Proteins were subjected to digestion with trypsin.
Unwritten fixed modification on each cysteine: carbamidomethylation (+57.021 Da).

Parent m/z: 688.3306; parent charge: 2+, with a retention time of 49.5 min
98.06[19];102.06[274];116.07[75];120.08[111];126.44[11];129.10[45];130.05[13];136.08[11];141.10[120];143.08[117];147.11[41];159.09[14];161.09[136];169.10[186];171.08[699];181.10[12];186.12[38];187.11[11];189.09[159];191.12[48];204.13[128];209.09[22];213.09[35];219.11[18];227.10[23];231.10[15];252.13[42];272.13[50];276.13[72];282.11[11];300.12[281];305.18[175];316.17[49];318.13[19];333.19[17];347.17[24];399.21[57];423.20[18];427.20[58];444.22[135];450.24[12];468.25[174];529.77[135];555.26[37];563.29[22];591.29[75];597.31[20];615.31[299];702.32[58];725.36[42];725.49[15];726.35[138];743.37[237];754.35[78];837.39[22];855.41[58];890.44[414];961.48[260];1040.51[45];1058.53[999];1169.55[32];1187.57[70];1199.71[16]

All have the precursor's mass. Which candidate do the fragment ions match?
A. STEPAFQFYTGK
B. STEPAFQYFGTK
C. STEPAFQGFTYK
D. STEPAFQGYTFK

Choice A (STEPAFQFYTGK).

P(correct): 99%
Annotation:
| m/z | ion |
|---|---|
| 147.11 | y1 +K |
| 204.13 | y2 +G |
| 305.18 | y3 +T |
| 468.25 | y4 +Y |
| 615.31 | y5 +F |
| 743.37 | y6 +Q |
| 890.44 | y7 +F |
| 961.48 | y8 +A |
| 1058.53 | y9 +P |
| 529.77 | y9 2+ |
| 1187.57 | y10 +E |
| 189.09 | b2 +ST |
| 318.13 | b3 +E |
| 129.10 | y1-H2O |
| 186.12 | y2-H2O |
| 187.11 | y2-NH3 |
| 450.24 | y4-H2O |
| 725.36 | y6-H2O |
| 726.35 | y6-NH3 |
| 171.08 | b2-H2O |
| 300.12 | b3-H2O |
| 161.09 | a2 |
| 141.10 | int PA-CO |
| 169.10 | int PA |
| 191.12 | int AF-CO |
| 209.09 | int EP-H2O |
| 213.09 | int TE-H2O |
| 219.11 | int AF |
| 227.10 | int EP |
| 231.10 | int TE |
| 276.13 | int FQ |
| 316.17 | int PAF |
| 347.17 | int AFQ |
| 423.20 | int FQF |
| 444.22 | int PAFQ |
| 591.29 | int PAFQF |
| 102.06 | immonium E |
| 120.08 | immonium F |
| 136.08 | immonium Y |